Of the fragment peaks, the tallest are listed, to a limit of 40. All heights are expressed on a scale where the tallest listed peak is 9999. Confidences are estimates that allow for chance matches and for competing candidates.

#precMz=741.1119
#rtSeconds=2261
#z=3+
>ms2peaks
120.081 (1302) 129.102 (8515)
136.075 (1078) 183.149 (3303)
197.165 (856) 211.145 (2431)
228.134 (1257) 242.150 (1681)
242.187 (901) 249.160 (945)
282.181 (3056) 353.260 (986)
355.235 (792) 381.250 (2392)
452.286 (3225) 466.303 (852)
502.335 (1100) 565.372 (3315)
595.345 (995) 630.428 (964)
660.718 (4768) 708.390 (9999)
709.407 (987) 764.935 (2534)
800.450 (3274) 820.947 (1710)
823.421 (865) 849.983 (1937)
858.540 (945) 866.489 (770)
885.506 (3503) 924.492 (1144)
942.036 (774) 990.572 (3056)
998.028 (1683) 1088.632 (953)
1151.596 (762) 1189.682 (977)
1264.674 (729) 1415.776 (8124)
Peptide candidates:
1) KIPLAVALPETTEDIKTLIR (99%)
PTMs: none | Molecular formula: C101H177N25O30 | Calculated mass: 2220.3093 Da | Precursor error: +2.0 ppm | Explained intensity: 73% | Bond coverage: 12 of 19 | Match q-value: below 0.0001 | Protein: D-lactate dehydrogenase (Cytochrome) (Celly_2821, F0RBI8) | Protein positions: 36-55 | Observed mass: 2220.314 Da | Stretches of unproven order: K1-I2, P9-E10, T12-E13, D14-I15, T17-R20
Peak labels: IP-CO internal = 183.149 | IP internal = 211.145 | AVA internal = 242.150 | b2 = 242.187 | PLA internal = 282.181 | LAVA internal = 355.235 | PLAV internal = 381.250 | PLAVA internal = 452.286 | y4 = 502.335 | PLAVAL internal = 565.372 | y10(2+) = 595.345 | y5 = 630.428 | y18(3+) = 660.718 | y12(2+) = 708.390 | y13(2+) = 764.935 | y14(2+) = 800.450 | y15(2+) = 849.983 | y7 = 858.540 | y16(2+) = 885.506 | y17(2+) = 942.036 | y18(2+) = 990.572 | y9 = 1088.632 | y10 = 1189.682 | y12 = 1415.776

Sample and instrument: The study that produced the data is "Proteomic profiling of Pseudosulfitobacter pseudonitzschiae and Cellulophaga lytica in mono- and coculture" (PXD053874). The study covers Cellulophaga lytica and Pseudosulfitobacter pseudonitzschiae. Sample details: material: cells from agar colonies; medium: RMAR agar (1.2% agar). Protein digestion was performed with trypsin. The mass spectrometer used was Orbitrap Exploris 480, with HCD as the fragmentation method.